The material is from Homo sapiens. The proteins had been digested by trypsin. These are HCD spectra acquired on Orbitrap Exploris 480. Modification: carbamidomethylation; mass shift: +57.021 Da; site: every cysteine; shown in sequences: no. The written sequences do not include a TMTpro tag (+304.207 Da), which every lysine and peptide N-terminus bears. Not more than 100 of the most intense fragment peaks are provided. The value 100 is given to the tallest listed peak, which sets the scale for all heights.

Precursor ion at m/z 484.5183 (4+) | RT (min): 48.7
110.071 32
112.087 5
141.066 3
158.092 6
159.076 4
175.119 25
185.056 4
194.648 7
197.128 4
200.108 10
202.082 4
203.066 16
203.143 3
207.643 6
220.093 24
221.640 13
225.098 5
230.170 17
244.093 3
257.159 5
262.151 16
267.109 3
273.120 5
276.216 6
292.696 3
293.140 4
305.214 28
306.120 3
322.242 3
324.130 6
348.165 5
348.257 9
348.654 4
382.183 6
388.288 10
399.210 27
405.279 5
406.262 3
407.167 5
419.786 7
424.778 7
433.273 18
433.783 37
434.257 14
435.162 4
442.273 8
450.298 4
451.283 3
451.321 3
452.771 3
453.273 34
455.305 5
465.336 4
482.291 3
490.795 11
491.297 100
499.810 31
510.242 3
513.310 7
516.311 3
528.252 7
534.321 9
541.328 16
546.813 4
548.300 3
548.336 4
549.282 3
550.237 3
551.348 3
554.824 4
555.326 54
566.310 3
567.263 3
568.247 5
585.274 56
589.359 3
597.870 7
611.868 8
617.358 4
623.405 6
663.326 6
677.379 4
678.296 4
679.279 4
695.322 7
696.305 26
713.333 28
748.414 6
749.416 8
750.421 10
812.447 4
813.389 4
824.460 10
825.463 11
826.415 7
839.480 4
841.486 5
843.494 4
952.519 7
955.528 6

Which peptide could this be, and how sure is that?
1. EKDQLQGEHSR (prob. 99%)

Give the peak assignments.
110.07 -> H immonium | 112.09 -> R-NH3 immonium | 158.09 -> y1-NH3 | 175.12 -> y1 | 200.11 -> y3^2+ | 225.10 -> int. HS | 244.09 -> int. DQ | 262.15 -> y2 | 267.11 -> int. EH | 293.14 -> y5^2+ | 305.21 -> cleaved tag | 306.12 -> int. GEH-H2O | 324.13 -> int. GEH | 348.17 -> y6-H2O^2+ | 348.65 -> y6-NH3^2+ | 382.18 -> y3-NH3 | 399.21 -> y3 | 406.26 -> a1 | 424.78 -> b2-H2O^2+ | 433.78 -> b2^2+ | 434.26 -> b1 | 482.29 -> b3-H2O^2+ | 491.30 -> b3^2+ | 510.24 -> y4-H2O | 528.25 -> y4 | 546.81 -> b4-NH3^2+ | 548.34 -> int. KD | 555.33 -> b4^2+ | 567.26 -> y5-H2O | 568.25 -> y5-NH3 | 585.27 -> y5 | 611.87 -> b5^2+ | 695.32 -> y6-H2O | 696.31 -> y6-NH3 | 713.33 -> y6 | 826.42 -> y7

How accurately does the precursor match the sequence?
The m/z should be 484.5189 in theory, so the error is -1.3 ppm.